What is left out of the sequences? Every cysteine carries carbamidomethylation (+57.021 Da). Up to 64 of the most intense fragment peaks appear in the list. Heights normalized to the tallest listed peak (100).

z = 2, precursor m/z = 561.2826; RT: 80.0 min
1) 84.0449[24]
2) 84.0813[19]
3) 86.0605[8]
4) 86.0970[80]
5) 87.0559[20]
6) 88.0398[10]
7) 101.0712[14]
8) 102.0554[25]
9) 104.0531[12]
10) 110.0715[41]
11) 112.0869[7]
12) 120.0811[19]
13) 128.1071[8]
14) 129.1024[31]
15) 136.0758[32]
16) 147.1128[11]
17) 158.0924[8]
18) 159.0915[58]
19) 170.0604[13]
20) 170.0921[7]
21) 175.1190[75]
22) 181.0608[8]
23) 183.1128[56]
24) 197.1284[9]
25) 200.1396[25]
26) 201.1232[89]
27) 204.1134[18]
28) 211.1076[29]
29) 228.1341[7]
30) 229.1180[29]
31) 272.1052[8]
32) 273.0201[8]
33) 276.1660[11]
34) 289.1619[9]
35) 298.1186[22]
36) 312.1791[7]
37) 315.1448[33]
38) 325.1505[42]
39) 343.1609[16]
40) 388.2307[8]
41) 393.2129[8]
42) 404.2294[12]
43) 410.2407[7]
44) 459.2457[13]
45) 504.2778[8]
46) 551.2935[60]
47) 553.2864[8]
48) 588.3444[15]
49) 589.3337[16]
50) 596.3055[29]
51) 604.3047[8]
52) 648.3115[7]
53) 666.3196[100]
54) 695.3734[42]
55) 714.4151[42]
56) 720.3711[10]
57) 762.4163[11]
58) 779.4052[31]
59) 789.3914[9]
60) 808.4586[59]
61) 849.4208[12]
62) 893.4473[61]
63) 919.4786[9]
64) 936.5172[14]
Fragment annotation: 175.1190 = y1 +R, 276.1660 = y2 +T, 404.2294 = y3 +Q, 551.2935 = y4 +F, 666.3196 = y5 +D, 779.4052 = y6 +I, 893.4473 = y7 +N, 229.1180 = b2 +EV, 343.1609 = b3 +N, 158.0924 = y1-17, 648.3115 = y5-18, 211.1076 = b2-18, 325.1505 = b3-18, 102.0554 = a1, 201.1232 = a2, 200.1396 = NI-28 internal, 228.1341 = NI internal, 84.0449 = E-18 immonium, 86.0970 = L/I immonium, 87.0559 = N immonium, 88.0398 = D immonium, 101.0712 = Q immonium, 112.0869 = R-17 immonium, 120.0811 = F immonium
Candidate peptides:
- EVNIDFQTR - almost certain
Mods: none
Monoisotopic mass: 1120.5513 Da
Error: -0.6 ppm
Bonds covered: 7 of 8
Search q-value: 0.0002
Source protein: Regulator of G-protein signaling 8 (Rgs8, Q8BXT1)
Position in protein: 120-128
Species: Mus musculus
Observed mass: 1120.551 Da
Looks chimeric with: WQIVHFHR, 2+, precursor 561.80. Ions: 312.1791 = y2, 315.1448 = b2, 459.2457 = y3, 596.3055 = y4, 695.3734 = y5, 808.4586 = y6, 936.5172 = y7

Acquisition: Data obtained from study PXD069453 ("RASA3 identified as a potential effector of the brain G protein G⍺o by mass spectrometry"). The material is from Mus musculus. Conditions of this sample: material: whole brain lysate immunoprecipitate; treatment: anti-Gαo IP, GTPγS; dose: 100 µM nucleotide; extract: gel plug in-gel tryptic digest. Digestion enzyme: trypsin. Recorded on Q Exactive Plus.